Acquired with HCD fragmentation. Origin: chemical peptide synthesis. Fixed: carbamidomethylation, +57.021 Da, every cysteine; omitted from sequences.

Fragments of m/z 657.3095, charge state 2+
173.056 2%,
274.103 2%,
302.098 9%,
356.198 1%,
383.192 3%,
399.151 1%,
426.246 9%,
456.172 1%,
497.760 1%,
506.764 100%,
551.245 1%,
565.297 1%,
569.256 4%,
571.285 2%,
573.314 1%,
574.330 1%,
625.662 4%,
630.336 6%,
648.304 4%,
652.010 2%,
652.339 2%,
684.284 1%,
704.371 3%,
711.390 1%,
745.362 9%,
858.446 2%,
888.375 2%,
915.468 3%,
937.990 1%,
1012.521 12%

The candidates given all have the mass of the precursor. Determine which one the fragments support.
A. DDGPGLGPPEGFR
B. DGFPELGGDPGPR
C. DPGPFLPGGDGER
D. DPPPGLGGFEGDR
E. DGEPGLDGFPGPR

Final answer: E, DGEPGLDGFPGPR. Count of matched b and y ions: 0 for A, 5 for B, 0 for C, 0 for D and 16 for E.

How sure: 0.99
Fragment annotation:
173.06 b2
274.10 a3
302.10 b3
383.19 internal PGLD
399.15 b4
426.25 y4
456.17 b5
497.76 y10-H2O^2+
506.76 y10^2+
551.25 b6-H2O
569.26 b6
571.29 y11^2+
573.31 y5
630.34 y6
648.30 parent-H2O^2+
684.28 b7
745.36 y7
858.45 y8
888.38 b9
915.47 y9
1012.52 y10